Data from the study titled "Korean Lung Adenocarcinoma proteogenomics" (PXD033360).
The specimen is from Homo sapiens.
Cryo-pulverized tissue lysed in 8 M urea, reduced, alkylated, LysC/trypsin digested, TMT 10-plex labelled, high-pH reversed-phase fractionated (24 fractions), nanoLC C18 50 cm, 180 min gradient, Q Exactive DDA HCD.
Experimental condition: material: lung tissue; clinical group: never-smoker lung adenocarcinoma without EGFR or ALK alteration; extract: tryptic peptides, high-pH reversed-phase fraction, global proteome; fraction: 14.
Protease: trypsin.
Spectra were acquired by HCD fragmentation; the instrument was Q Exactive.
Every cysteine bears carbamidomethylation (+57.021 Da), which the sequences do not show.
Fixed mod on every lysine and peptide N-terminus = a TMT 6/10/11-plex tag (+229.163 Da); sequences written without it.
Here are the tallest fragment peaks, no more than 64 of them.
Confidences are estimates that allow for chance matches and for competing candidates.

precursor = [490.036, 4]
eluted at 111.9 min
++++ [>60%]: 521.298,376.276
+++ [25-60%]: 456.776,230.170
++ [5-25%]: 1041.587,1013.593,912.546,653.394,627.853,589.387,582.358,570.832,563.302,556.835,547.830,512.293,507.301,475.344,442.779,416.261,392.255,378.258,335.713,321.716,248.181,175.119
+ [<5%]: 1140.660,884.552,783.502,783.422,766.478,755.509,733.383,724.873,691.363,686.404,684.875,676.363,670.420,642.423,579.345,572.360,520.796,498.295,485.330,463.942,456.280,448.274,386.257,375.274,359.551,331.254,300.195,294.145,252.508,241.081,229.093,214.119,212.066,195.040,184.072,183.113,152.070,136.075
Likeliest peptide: RVNAIEEVNNNVK (confident)
PTMs: only the fixed ones | Explained intensity: 71% | Protein match: ADP-ribosylation factor-binding protein GGA1 (GGA1, Q9UJY5) | Protein positions: 214-226 | Organism: Homo sapiens | Observed mass: 1956.115 Da
Annotated peaks:
mz,ion
376.276,y_1
475.344,y_2
589.387,y_3
300.195,b_3^2
670.420,b_4
335.713,b_4^2
783.502,b_5
392.255,b_5^2
912.546,b_6
456.776,b_6^2
1041.587,b_7
521.298,b_7^2
1140.660,b_8
570.832,b_8^2
627.853,b_9^2
684.875,b_10^2
572.360,y_3-NH3
686.404,y_4-NH3
582.358,b_3-NH3
653.394,b_4-NH3
766.478,b_5-NH3
512.293,b_7-H2O^2
676.363,b_10-NH3^2
733.383,b_11-NH3^2
642.423,a_4
755.509,a_5
884.552,a_6
1013.593,a_7
214.119,int. VN
229.093,int. NN
230.170,intact tag